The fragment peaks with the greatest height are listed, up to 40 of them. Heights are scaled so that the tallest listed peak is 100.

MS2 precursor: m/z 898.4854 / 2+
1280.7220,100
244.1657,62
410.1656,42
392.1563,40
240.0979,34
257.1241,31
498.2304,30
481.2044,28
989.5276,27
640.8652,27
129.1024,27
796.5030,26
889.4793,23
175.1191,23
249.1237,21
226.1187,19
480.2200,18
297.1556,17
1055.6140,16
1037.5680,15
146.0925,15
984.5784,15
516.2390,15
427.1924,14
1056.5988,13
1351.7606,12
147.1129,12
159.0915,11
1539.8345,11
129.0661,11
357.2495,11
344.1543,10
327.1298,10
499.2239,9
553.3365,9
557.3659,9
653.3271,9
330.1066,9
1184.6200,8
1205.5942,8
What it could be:
1. QQSTAPQASTPAASLLPK, 99%
Modifications: none | Monoisotopic mass: 1794.9476 Da | Mass error: +4.8 ppm | Matched intensity: 61% | Bond coverage: 10 of 17 | Precursor neutral mass: 1794.956 Da | Order taken from the database: P6-Q7, S9-A13, S14-L15
Peak annotations: 129.10 y1-H2O, 147.11 y1, 226.12 int. PQ, 240.10 b2-NH3, 244.17 y2, 257.12 b2, 297.16 int. APQ, 327.13 b3-NH3, 344.15 b3, 357.25 y3, 427.19 b4-H2O, 498.23 b5-H2O, 516.24 b5, 553.34 int. PAASLL, 557.37 y5, 640.87 y13(2+), 889.48 parent-H2O(2+), 984.58 y10, 1055.61 y11, 1280.72 y13, 1351.76 y14, 1539.83 y16

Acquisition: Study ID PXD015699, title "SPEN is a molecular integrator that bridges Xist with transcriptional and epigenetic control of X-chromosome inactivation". Source species: Mus musculus. Cleaved with trypsin. Peptides were fragmented with HCD and the spectra were recorded on Q Exactive HF-X.